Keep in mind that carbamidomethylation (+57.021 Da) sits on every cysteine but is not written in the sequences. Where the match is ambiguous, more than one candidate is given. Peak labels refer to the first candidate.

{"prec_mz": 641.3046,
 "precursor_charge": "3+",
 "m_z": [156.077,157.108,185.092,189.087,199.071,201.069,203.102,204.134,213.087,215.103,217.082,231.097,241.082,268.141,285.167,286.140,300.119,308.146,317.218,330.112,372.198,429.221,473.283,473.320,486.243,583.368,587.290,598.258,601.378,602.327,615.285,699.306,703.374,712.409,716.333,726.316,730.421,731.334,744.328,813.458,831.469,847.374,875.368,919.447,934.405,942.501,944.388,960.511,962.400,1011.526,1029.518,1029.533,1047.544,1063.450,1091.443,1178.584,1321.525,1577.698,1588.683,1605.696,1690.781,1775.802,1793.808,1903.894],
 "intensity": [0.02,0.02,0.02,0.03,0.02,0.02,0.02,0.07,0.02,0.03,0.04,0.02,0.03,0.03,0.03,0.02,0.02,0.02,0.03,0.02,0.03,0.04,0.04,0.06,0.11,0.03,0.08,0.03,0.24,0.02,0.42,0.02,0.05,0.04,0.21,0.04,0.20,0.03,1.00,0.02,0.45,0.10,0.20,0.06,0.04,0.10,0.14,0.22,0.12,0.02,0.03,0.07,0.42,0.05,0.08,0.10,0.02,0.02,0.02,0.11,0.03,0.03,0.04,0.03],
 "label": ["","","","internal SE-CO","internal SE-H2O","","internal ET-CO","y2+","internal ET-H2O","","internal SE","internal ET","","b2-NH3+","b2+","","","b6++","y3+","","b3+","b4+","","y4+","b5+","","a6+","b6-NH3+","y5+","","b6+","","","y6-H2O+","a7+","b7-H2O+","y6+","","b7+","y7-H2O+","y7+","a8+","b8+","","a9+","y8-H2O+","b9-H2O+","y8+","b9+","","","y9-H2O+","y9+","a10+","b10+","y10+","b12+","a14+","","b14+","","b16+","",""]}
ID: RQSGGEEMSETEQRIGK
Estimated probability: 99%
Other possibilities: none in contention
Modified residues: none
Chemical formula: C75H128N26O31S
Calculated monoisotopic mass: 1920.8960 Da
Mass error: -2.1 ppm
Bond coverage: 15 of 16
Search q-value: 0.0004
Protein match: Acetyl-CoA hydrolase (CELE_ZK1320.9, Q09657)
Neutral mass: 1920.892 Da
Order not fixed by the main ion series: R1-Q2

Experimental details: Origin (species): Caenorhabditis elegans. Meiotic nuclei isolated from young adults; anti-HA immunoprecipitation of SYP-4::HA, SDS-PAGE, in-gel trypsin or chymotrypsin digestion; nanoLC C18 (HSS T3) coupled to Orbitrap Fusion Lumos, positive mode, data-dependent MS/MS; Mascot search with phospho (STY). Recorded for this sample: strain: syp-4::ha(ie29); gfp::cosa-1(meIs8); genotype: HA-tagged SYP-4, GFP-tagged COSA-1; material: meiotic nuclei from germline; time: young adult (48 hours after L1); medium: peptone-enriched nematode growth medium with E. coli OP50; treatment: bait: anti-HA antibody (SYP-4::HA); extract: anti-HA immunoprecipitation, in-gel digestion. Protein digestion was performed with chymotrypsin.